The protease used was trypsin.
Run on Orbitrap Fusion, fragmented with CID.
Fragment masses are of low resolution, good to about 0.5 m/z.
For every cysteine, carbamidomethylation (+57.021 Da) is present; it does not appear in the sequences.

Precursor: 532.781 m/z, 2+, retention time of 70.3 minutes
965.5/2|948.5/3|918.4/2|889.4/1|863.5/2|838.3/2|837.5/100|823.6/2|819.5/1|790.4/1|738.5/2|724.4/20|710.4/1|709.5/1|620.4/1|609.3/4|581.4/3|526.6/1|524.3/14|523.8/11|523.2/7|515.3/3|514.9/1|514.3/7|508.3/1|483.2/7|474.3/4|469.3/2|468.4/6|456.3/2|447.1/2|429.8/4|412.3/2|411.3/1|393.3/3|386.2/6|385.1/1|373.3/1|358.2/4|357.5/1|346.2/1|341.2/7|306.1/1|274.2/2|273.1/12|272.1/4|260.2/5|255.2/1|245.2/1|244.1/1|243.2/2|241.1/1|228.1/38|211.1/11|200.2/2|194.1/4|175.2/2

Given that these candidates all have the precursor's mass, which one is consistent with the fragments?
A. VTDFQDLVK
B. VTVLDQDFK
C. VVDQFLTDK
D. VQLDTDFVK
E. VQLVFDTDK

D
Totals of matched b and y ions: 5 for A, 3 for B, 3 for C, 12 for D and 7 for E.

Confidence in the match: 99%
Explained peaks: 393.3 -> y3 | 609.3 -> y5 | 724.4 -> y6 | 837.5 -> y7 | 483.2 -> y8^2 | 228.1 -> b2 | 341.2 -> b3 | 456.3 -> b4 | 918.4 -> b8 | 948.5 -> y8-17 | 474.3 -> y8-18^2 | 211.1 -> b2-17 | 523.8 -> prec-18^2